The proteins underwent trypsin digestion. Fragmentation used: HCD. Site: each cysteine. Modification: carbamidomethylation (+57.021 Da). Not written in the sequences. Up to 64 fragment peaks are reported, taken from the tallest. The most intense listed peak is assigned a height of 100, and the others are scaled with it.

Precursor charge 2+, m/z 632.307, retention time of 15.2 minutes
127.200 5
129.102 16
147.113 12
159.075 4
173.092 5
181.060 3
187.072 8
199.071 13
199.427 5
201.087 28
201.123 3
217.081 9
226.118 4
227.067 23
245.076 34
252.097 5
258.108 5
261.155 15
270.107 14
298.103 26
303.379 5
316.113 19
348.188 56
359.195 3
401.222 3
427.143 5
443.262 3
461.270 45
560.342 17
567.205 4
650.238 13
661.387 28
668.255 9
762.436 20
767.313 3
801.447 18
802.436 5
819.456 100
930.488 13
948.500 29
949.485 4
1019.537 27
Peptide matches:
#1 EDAEGTTVLSNK: 99%
PTMs: none; Molecular formula: C51H86N14O23; Theoretical neutral mass: 1262.5990 Da; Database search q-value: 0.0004; Precursor neutral mass: 1262.599 Da; Order not shown by the fragments: E1-D2
Fragment annotation: 129.102 = y1-H2O, 147.113 = y1, 159.075 = GT internal, 173.092 = AE-CO internal, 187.072 = DA internal, 201.087 = AE internal, 201.123 = TV internal, 217.081 = a2, 227.067 = b2-H2O, 245.076 = b2, 258.108 = AEG internal, 261.155 = y2, 298.103 = b3-H2O, 316.113 = b3, 348.188 = y3, 359.195 = GTTV internal, 401.222 = y8-H2O^2+, 427.143 = b4-H2O, 443.262 = y4-H2O, 461.270 = y4, 560.342 = y5, 661.387 = y6, 762.436 = y7, 801.447 = y8-H2O, 802.436 = y8-NH3, 819.456 = y8, 930.488 = y9-H2O, 948.500 = y9, 1019.537 = y10